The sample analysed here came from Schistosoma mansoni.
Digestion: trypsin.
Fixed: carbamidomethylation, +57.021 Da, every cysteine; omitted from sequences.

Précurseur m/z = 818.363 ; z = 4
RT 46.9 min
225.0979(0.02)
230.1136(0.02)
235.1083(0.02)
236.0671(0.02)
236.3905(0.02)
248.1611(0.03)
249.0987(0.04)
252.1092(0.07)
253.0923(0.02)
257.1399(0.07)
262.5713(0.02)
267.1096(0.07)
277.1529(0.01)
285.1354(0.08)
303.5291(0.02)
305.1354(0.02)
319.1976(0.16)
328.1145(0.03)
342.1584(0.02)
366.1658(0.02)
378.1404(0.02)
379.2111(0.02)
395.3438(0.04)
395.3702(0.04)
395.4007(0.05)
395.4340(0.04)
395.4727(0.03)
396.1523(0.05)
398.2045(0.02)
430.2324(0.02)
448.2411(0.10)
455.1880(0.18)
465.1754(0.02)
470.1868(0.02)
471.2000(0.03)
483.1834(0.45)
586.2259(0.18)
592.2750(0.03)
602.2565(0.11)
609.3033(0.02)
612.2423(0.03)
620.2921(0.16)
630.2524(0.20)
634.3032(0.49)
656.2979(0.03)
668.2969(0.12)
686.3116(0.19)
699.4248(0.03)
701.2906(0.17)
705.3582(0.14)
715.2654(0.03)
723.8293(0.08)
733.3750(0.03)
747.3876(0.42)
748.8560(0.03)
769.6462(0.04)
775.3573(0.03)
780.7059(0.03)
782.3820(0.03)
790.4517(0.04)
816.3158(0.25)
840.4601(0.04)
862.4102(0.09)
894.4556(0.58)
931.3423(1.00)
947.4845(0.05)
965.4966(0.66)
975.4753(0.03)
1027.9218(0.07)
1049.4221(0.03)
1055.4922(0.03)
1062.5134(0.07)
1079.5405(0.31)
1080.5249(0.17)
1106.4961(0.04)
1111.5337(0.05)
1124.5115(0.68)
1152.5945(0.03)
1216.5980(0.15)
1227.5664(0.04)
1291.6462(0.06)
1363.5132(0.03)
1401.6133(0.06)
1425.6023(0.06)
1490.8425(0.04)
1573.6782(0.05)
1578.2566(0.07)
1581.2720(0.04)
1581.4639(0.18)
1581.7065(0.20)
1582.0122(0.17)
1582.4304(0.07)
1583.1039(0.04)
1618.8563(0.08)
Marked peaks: 319.1976: y3, 448.2411: y4, 634.3032: y6, 747.3876: y7, 894.4556: y8, 965.4966: y9, 1079.5405: y10, 1216.5980: y11, 780.7059: y20+++, 483.1834: b4, 630.2524: b5, 701.2906: b6, 816.3158: b7, 931.3423: b8, 1027.9218: b17++, 430.2324: y4-H2O, 947.4845: y9-H2O, 1062.5134: y10-NH3, 328.1145: b3-H2O, 465.1754: b4-H2O, 612.2423: b5-H2O, 455.1880: a4, 602.2565: a5, 225.0979: internal HD-CO, 249.0987: internal EH-H2O, 252.1092: internal HN, 253.0923: internal HD, 257.1399: internal HF-CO, 267.1096: internal EH, 285.1354: internal HF, 471.2000: internal HFAD, 620.2921: internal PNRHD, 733.3750: internal PNRHDI
Peptide: DTEHFADDPNRHDIEFDHNAFLGEETAK
Reliability: 90%
Formula: C141H200N40O51; Monoisotopic mass: 3269.4286 Da; From protein: Reticulocalbin-3 (A0A3Q0KPD3); Residues: 32-59; Neutral mass: 3269.423 Da; Residues the ladder does not order: D1-H4, P9-D17, G23-E24, T26-K28